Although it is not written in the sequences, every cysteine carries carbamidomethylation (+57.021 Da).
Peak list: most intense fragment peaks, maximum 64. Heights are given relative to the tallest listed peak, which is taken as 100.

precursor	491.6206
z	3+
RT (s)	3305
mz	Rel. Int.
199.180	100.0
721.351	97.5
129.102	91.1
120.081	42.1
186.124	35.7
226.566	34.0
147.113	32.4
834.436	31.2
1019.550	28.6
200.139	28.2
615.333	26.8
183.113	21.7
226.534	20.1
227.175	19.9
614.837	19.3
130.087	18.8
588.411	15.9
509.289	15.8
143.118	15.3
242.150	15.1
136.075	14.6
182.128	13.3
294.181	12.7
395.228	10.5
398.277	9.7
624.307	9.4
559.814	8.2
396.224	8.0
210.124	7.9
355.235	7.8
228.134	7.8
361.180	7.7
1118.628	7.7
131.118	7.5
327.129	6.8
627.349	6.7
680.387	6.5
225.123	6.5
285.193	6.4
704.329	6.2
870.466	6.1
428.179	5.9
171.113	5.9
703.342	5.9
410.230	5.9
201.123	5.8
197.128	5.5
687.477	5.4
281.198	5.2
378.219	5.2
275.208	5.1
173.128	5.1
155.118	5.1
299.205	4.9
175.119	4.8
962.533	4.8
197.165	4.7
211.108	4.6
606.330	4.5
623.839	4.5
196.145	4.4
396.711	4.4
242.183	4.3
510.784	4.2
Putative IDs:
  IIQVGKLPDNTFK, very high
Modifications: none
Formula: C68H113N17O19
Theoretical neutral mass: 1471.8399 Da
Mass error: +0.1 ppm
Share of listed intensity explained: 71%
Cleavages seen: 11 of 12
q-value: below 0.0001
Protein: Lon protease (lon, H9UA14)
Position in protein: 105-117
Neutral mass: 1471.840 Da
Labelled peaks: 147.113 y1, 294.181 y2, 395.228 y3, 624.307 y5, 721.351 y6, 361.180 y6^2, 834.436 y7, 962.533 y8, 1019.550 y9, 1118.628 y10, 559.814 y10^2, 623.839 y11^2, 680.387 y12^2, 227.175 b2, 355.235 b3, 129.102 y1-H2O, 130.087 y1-NH3, 703.342 y6-H2O, 704.329 y6-NH3, 614.837 y11-H2O^2, 615.333 y11-NH3^2, 199.180 a2, 186.124 int(GK), 200.139 int(QV-CO), 228.134 int(QV), 242.150 int(IQ), 285.193 int(VGK), 327.129 int(PDN), 398.277 int(VGKL), 428.179 int(PDNT), 120.081 Imm-F

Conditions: Sampled organism(s): Fervidobacterium pennivorans DSM 9078. Sample conditions: strain: DSM 9078; genome: CP003260. Digestion protease: trypsin. Mass spectrometer: Orbitrap Exploris 480.